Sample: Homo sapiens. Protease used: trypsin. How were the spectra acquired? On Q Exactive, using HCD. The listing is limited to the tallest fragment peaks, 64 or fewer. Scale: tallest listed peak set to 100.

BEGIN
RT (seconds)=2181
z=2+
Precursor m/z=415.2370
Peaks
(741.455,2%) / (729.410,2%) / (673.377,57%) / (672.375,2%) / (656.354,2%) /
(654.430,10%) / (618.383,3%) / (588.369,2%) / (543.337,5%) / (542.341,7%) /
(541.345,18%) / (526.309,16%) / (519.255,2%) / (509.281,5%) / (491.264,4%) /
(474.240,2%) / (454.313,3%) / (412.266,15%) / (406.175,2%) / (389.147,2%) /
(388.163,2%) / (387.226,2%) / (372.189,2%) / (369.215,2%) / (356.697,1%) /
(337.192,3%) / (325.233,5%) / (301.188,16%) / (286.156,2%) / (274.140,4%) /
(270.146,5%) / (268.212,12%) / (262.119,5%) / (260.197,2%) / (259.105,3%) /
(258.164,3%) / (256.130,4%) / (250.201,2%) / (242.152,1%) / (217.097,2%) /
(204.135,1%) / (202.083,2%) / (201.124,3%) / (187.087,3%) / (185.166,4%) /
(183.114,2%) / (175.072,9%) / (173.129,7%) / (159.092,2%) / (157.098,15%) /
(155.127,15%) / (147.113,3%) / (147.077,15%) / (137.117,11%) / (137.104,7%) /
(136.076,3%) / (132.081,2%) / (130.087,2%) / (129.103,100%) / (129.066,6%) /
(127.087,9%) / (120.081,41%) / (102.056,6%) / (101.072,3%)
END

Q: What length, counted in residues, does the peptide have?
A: The peptide is 8 residues long.

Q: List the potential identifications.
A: GVFNSGLK(+8)
Assignment confidence: secure, 99%
Other candidates: none in contention

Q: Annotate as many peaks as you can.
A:
- 120.081: immonium F
- 129.103: a2
- 137.117: y1-H2O
- 155.127: y1
- 157.098: b2
- 202.083: internal NS
- 250.201: y2-H2O
- 259.105: internal NSG
- 262.119: internal FN
- 268.212: y2
- 286.156: b3-H2O
- 325.233: y3
- 337.192: y6²⁺
- 372.189: internal NSGL
- 406.175: internal FNSG
- 412.266: y4
- 509.281: y5-NH3
- 526.309: y5
- 656.354: y6-NH3
- 673.377: y6

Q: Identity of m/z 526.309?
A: mz=526.309; ion=y5; description=the last 5 residues (NSGLK), charge 1+

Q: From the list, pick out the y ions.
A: y1, y2, y3, y4, y5 and y6.

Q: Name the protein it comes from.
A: Succinate--CoA ligase [GDP-forming] subunit beta, mitochondrial (SUCLG2, Q96I99), residues 94 to 101.

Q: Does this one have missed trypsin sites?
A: No, none.